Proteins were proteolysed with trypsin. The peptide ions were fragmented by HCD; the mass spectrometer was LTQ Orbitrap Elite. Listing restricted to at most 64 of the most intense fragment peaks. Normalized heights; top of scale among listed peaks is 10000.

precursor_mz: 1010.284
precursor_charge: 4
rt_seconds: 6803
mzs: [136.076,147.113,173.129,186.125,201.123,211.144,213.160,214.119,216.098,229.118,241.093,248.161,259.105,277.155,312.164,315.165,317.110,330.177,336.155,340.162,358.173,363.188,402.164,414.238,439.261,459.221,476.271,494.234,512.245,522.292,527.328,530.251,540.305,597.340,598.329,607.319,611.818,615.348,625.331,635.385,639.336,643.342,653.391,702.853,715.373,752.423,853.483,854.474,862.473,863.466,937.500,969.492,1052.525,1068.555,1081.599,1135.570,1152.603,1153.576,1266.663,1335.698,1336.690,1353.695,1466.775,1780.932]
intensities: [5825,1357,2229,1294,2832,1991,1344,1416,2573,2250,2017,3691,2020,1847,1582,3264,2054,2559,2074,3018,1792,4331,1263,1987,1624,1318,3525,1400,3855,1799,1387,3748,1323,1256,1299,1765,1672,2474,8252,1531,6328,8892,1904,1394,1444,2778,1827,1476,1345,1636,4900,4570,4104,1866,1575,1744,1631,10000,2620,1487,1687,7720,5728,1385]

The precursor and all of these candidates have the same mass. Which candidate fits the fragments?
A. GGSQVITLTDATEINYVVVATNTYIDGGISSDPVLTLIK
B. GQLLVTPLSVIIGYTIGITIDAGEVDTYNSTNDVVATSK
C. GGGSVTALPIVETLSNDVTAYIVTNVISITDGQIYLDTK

Candidate C. How many b and y ions match? 2 for A, 2 for B and 20 for C.

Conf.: 99%
Explained peaks: y1 147.11 | y2 248.16 | y3 363.19 | y4 476.27 | y5 639.34 | y6 752.42 | y8 937.50 | y9 1052.53 | y10 1153.58 | y11 1266.66 | y12 1353.70 | y13 1466.78 | y16 1780.93 | b4 259.11 | b5 358.17 | b6 459.22 | b7 530.25 | b8 643.34 | b10 853.48 | b12 1081.60 | y7-H2O 862.47 | y10-H2O 1135.57 | b4-H2O 241.09 | b5-H2O 340.16 | b7-H2O 512.25 | b8-H2O 625.33 | a5 330.18 | a8 615.35 | internal-VT-CO 173.13 | internal-NV-CO 186.13 | internal-VT 201.12 | internal-LP 211.14 | internal-IV 213.16 | internal-NV 214.12 | internal-TN 216.10 | internal-VE 229.12 | internal-YI 277.16 | internal-LSN 315.17 | internal-SND 317.11 | internal-TAY 336.16 | internal-TDGQ 402.16 | internal-VTNV 414.24 | internal-PIVET 540.31 | internal-PIVETL 653.39 | imm(Y) 136.08